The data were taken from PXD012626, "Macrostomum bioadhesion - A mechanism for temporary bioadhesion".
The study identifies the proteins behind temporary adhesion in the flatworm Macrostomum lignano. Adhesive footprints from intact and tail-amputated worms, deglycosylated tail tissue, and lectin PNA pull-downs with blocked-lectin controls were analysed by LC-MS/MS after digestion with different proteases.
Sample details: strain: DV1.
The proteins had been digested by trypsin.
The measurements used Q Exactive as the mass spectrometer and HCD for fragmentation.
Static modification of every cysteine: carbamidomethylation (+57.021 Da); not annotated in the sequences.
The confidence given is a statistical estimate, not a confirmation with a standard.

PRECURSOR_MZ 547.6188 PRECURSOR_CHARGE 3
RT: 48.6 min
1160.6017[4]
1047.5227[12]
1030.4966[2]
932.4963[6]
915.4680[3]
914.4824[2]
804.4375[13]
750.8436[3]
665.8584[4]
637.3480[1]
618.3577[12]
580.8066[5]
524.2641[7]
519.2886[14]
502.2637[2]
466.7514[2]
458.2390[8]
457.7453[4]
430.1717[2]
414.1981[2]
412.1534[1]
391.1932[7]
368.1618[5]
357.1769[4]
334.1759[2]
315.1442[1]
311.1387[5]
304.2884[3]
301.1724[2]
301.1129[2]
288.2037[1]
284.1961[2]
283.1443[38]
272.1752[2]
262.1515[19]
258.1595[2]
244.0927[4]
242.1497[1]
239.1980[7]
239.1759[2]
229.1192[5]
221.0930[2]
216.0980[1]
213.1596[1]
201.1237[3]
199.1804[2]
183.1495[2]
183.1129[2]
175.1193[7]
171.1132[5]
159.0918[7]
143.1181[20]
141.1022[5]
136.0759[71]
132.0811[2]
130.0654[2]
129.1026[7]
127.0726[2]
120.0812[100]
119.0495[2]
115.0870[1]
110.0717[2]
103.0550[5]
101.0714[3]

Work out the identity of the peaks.
* 175.1193 = y1 +R
* 262.1515 = y2 +S
* 391.1932 = y3 +E
* 519.2886 = y4 +K
* 618.3577 = y5 +V
* 804.4375 = y6 +W
* 932.4963 = y7 +Q
* 466.7514 = y7^2
* 1047.5227 = y8 +D
* 524.2641 = y8^2
* 1160.6017 = y9 +I
* 580.8066 = y9^2
* 637.3480 = y10^2 +I
* 665.8584 = y11^2 +G
* 311.1387 = b2 +FY
* 368.1618 = b3 +G
* 502.2637 = y4-NH3
* 301.1724 = y5-NH3^2
* 914.4824 = y7-H2O
* 915.4680 = y7-NH3
* 457.7453 = y7-H2O^2
* 458.2390 = y7-NH3^2
* 1030.4966 = y8-NH3
* 283.1443 = a2
* 143.1181 = int. GI-CO
* 171.1132 = int. GI
* 201.1237 = int. ID-CO
* 216.0980 = int. DQ-CO
* 221.0930 = int. YG
* 229.1192 = int. ID
* 244.0927 = int. DQ
* 284.1961 = int. GII
* 315.1442 = int. QW
* 334.1759 = int. YGI
* 357.1769 = int. IDQ
* 430.1717 = int. DQW
* 101.0714 = imm Q
* 120.0812 = imm F
* 136.0759 = imm Y
* 159.0918 = imm W

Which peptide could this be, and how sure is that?
#1 FYGIIDQWVKESR, 99%

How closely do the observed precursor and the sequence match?
Referenced to the computed m/z of 547.6192, the error is -0.8 ppm.